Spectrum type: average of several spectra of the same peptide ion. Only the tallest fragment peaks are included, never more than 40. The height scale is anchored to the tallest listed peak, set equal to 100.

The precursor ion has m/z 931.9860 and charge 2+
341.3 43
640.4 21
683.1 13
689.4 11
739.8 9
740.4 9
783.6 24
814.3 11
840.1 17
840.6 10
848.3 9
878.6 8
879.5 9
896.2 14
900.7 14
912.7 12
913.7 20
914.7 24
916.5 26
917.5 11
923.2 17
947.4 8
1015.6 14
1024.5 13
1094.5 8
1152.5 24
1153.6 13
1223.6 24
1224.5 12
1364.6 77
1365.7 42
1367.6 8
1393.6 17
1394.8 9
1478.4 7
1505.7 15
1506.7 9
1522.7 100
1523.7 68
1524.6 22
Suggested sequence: LAISNPDHVFEGLEPPK [99%]
Modifications: none
Elemental formula: C85H131N21O26
Intensity explained: 75%
Cleavages seen: 11 of 16
From protein: Eukaryotic translation initiation factor 2 subunit alpha (tif211, P56286)
Position in protein: 147-163
Protein's organism: Schizosaccharomyces pombe
Marked peaks: 341.3 = y3, 640.4 = y6, 683.1 = y12^2, 739.8 = y13^2, 783.6 = y14^2, 840.1 = y15^2, 848.3 = b8, 916.5 = y8, 917.5 = y8 iso1, 923.2 = p-H2O^2, 947.4 = b9, 1015.6 = y9, 1094.5 = b10, 1152.5 = y10, 1153.6 = y10 iso1, 1223.6 = b11, 1224.5 = b11 iso1, 1364.6 = y12, 1365.7 = y12 iso1, 1393.6 = b13, 1505.7 = b14-NH3, 1506.7 = b14-NH3 iso1, 1522.7 = b14, 1523.7 = b14 iso1

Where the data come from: Species: Schizosaccharomyces pombe. MS/MS fragmentation: CID. MS2 resolution: low (0.5 m/z tolerance).